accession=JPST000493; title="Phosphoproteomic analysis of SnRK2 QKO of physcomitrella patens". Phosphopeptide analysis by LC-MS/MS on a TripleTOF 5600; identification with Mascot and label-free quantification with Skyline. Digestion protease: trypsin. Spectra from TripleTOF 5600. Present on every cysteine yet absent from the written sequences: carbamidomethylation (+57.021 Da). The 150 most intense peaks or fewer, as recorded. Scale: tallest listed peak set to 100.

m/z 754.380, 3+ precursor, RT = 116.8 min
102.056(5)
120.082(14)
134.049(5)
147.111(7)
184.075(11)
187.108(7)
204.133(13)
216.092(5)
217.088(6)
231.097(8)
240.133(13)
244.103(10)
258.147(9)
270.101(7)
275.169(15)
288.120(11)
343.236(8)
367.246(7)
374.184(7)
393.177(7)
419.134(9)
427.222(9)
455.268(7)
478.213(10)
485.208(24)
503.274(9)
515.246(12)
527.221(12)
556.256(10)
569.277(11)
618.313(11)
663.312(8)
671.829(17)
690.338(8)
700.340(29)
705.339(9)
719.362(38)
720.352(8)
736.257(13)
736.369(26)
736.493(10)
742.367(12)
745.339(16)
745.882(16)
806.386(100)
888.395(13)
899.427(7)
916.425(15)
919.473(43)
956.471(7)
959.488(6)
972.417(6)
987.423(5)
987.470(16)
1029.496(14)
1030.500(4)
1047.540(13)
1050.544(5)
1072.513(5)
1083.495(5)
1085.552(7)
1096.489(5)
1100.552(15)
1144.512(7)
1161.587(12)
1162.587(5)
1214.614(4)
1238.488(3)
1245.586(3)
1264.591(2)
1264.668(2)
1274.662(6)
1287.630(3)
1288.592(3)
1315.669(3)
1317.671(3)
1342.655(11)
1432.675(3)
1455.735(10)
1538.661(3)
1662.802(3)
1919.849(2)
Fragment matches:
m/z 147.111: y1 +K
m/z 204.133: y2 +G
m/z 275.169: y3 +A
m/z 503.274: y5 +DL
m/z 618.313: y6 +D
m/z 719.362: y7 +T
m/z 806.386: y8 +S
m/z 919.473: y9 +L
m/z 1047.540: y10 +Q
m/z 1161.587: y11 +N
m/z 1274.662: y12 +L
m/z 187.108: b2 +VS
m/z 258.147: b3 +A
m/z 700.340: b7
m/z 916.425: b9 +SE
m/z 987.470: b10 +A
m/z 1100.552: b11 +L
m/z 1214.614: b12 +N
m/z 1342.655: b13 +Q
m/z 1455.735: b14 +L
m/z 1029.496: y20-NH3^2+
m/z 1072.513: y21-H2O^2+
m/z 240.133: b3-H2O
m/z 288.120: int(AES)
m/z 102.056: imm. E
m/z 1162.587: y11 isotope
Shortlist:
* VSALEAESEALNQLSTDDLAGK, very likely
Mods: none
Calculated mass: 2260.1071 Da
Matched intensity: 49%
Precursor neutral mass: 2260.118 Da
Stretches of unproven order: V1-S2, L4-E7, S8-E9, D18-L19